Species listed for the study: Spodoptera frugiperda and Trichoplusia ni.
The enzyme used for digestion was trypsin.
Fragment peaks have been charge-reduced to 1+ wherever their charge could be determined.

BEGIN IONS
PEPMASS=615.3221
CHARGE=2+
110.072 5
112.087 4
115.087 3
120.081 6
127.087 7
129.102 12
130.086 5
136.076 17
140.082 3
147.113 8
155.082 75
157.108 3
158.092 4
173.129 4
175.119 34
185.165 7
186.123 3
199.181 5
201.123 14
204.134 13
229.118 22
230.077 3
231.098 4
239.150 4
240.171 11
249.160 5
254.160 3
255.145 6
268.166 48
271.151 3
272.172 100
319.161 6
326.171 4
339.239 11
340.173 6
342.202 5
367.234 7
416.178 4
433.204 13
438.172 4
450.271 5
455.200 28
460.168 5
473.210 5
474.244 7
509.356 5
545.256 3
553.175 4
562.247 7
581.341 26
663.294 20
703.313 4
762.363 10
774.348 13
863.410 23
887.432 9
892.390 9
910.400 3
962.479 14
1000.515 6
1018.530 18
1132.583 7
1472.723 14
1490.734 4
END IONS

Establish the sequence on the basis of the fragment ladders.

The precursor is at m/z 615.3221, its charge is 2+, and its neutral mass is 1228.630 Da.

y ions in order from the C-terminus, measured from water plus a proton (19.018):
y1 147.113: +128.095 = K
y2 204.134: +57.021 = G
y3 319.161: +115.027 = D
y4 433.204: +114.043 = N
y5 562.247: +129.043 = E
y6 663.294: +101.047 = T
y7 762.363: +99.069 = V
y8 863.410: +101.047 = T
y9 962.479: +99.069 = V
y11 1132.583: +170.104 = maybe A + V, or G + L/I; order not shown
Between the last y ion and the whole peptide (MH+): 97.05 = P

b ladder, starting at 1.007 for a proton, read from the N-terminus:
b2 155.082: +154.075 = maybe G + P; order not shown
b3 268.166: +113.084 = L/I
b4 367.234: +99.068 = V

The complement of y 1132.583 lies 57.02 from b 155.082: G

The matched peptide is PGIVTVTENDGK, calculated mass 1228.630 Da. Caveat: nothing in these steps tells L from I.

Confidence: 0.99
Peaks accounted for:
- 127.087: a2
- 129.102: y1-H2O
- 130.086: y1-NH3
- 147.113: y1
- 155.082: b2
- 186.123: y2-H2O
- 204.134: y2
- 240.171: a3
- 268.166: b3
- 319.161: y3
- 339.239: a4
- 367.234: b4
- 416.178: y4-NH3
- 433.204: y4
- 450.271: b5-H2O
- 460.168: TEND internal
- 562.247: y5
- 663.294: y6
- 762.363: y7
- 863.410: y8
- 962.479: y9
- 1132.583: y11